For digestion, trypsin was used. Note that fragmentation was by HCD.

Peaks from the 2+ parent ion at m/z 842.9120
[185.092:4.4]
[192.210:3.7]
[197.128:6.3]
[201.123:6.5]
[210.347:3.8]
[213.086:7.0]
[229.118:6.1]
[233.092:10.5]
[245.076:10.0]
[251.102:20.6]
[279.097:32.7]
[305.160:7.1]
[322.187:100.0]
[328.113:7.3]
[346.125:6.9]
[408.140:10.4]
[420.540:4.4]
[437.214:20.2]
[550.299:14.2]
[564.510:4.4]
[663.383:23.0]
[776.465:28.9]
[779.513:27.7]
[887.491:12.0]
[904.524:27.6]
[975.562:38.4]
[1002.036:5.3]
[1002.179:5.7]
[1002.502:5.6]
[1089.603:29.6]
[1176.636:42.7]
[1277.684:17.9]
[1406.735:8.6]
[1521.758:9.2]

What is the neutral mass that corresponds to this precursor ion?
1683.809 Da, i.e. (m/z − 1.00728) × 2.

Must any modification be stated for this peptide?
Nope.

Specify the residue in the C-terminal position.
Residue: arginine (R).

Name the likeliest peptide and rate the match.
1) YDETSNAQLLLDFR (99%)

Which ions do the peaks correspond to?
internal LD-CO (201.123); internal LD (229.118); internal DE (245.076); a2 (251.102); b2 (279.097); y2-NH3 (305.160); y2 (322.187); internal DET-H2O (328.113); internal DET (346.125); b3 (408.140); y3 (437.214); y4 (550.299); y5 (663.383); y6 (776.465); y7-NH3 (887.491); y7 (904.524); y8 (975.562); y9 (1089.603); y10 (1176.636); y11 (1277.684); y12 (1406.735); y13 (1521.758)